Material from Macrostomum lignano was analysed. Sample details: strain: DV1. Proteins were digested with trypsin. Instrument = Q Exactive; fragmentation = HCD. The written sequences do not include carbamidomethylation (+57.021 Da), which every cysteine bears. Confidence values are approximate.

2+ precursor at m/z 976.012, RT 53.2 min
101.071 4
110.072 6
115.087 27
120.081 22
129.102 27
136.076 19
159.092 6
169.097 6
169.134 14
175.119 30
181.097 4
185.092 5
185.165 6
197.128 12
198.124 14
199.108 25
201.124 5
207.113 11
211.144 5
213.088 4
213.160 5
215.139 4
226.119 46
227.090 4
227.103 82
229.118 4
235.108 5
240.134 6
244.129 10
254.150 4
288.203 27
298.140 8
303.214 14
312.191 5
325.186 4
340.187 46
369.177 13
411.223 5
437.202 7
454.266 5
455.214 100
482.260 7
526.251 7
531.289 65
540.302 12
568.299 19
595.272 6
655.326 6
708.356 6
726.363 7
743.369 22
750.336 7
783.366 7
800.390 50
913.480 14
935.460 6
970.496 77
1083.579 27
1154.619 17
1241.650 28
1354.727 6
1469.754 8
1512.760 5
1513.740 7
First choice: AAPELDLSALGLGPDGGEIR
How sure: confident, 99%
Modifications: none
Calculated monoisotopic mass: 1950.0058 Da
Bonds covered: 14 of 19
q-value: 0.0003
Precursor neutral mass: 1950.009 Da
Labelled peaks: 115.09 = a2, 169.10 = int(AP), 175.12 = y1, 185.09 = int(PD-CO), 199.11 = int(PE-CO), 201.12 = int(LS), 213.09 = int(PD), 227.10 = int(PE), 229.12 = int(LD), 240.13 = b3, 288.20 = y2, 298.14 = int(APE), 325.19 = int(GLGP), 340.19 = int(PEL), 369.18 = b4, 411.22 = int(APEL), 454.27 = a5, 455.21 = int(PELD), 482.26 = b5, 531.29 = y5, 568.30 = int(PELDL), 655.33 = int(PELDLS), 743.37 = y7, 783.37 = y8-NH3, 800.39 = y8, 913.48 = y9, 970.50 = y10, 1083.58 = y11, 1154.62 = y12, 1241.65 = y13, 1354.73 = y14, 1469.75 = y15